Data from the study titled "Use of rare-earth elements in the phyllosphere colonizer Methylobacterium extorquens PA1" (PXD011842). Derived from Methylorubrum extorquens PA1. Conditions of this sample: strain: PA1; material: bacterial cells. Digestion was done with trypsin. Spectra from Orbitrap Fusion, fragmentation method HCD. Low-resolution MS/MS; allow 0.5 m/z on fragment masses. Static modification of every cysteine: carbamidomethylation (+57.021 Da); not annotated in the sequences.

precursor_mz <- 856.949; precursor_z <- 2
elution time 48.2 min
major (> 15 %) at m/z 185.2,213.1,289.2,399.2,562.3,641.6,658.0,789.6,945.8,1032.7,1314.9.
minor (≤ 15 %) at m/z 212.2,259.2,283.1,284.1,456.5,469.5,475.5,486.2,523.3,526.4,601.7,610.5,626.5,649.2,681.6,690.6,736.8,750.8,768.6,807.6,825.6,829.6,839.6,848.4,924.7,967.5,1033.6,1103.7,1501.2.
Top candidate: VIADPNASGVVQSSVGGR
Posterior probability: 99%
Mods: none; Chemical formula: C71H121N23O26; Intensity explained: 73%; Order taken from the database: V1-I2, P5-N6, S14-V15, G16-R18
Peak assignments: 185.2 -> a2; 213.1 -> b2; 284.1 -> b3; 289.2 -> y3; 399.2 -> b4; 475.5 -> y5; 562.3 -> y6; 610.5 -> b6; 649.2 -> y14-H2O++; 658.0 -> y14++; 681.6 -> b7; 690.6 -> y7; 768.6 -> b8; 789.6 -> y8; 825.6 -> b9; 848.4 -> precursor-H2O++; 924.7 -> b10; 945.8 -> y10; 1032.7 -> y11; 1033.6 -> y11 isotope; 1103.7 -> y12; 1314.9 -> y14